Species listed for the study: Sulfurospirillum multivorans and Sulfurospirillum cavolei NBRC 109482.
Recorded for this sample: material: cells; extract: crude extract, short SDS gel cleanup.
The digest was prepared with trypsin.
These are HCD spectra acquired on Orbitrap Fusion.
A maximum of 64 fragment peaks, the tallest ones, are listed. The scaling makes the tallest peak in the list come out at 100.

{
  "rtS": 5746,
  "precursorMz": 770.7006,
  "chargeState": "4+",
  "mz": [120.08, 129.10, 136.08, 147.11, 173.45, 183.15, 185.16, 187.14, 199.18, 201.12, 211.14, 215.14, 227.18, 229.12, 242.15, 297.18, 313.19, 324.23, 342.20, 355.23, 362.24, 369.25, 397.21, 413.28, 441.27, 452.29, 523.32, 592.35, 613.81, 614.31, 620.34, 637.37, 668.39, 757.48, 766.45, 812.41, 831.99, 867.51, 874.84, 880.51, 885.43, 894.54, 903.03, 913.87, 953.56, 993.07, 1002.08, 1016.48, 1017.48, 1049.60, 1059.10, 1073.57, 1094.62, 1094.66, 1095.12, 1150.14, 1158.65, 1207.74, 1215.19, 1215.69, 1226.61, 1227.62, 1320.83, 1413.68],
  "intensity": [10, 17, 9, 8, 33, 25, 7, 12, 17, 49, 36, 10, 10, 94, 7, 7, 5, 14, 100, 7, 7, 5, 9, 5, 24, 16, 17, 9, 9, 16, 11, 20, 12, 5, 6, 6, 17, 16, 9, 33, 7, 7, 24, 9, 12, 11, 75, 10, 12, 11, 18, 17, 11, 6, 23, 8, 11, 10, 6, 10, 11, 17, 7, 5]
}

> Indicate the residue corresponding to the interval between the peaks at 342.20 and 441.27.
Measured gap 99.07 versus residue mass 99.07: a match to valine (V).

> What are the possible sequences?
{"DLLVPLLQANPTAAGADVILSLKQYISKK": "confident"}

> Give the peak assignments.
y(1)-18 (129.10) | Y immonium (136.08) | y(1) (147.11) | int PL-28 (183.15) | int LL-28 (199.18) | a(2) (201.12) | int PL (211.14) | int LL (227.18) | b(2) (229.12) | int LQ (242.15) | int LQA (313.19) | int PLL (324.23) | b(3) (342.20) | int LLQ (355.23) | y(3) (362.24) | a(4) (413.28) | b(4) (441.27) | int PLLQ (452.29) | int PLLQA (523.32) | int PLLQAN (637.37) | y(19)^3+ (668.39) | y(6) (766.45) | y(15)^2+ (831.99) | y(16)^2+ (867.51) | y(25)^3+ (880.51) | y(7) (894.54) | y(17)^2+ (903.03) | y(18)^2+ (953.56) | y(19)-18^2+ (993.07) | y(19)^2+ (1002.08) | y(20)^2+ (1059.10) | y(21)^2+ (1094.62) | y(9) (1094.66) | y(21)^2+ isotope (1095.12) | y(22)-17^2+ (1150.14) | y(22)^2+ (1158.65) | y(10) (1207.74) | y(23)^2+ (1215.19) | y(23)^2+ isotope (1215.69) | y(11) (1320.83)

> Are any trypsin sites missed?
2 in total, after K23 and K28.

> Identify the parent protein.
Pyruvate-ferredoxin/flavodoxin oxidoreductase (por, A0AA86AQI5, Sulfurospirillum multivorans), residues 935 to 963.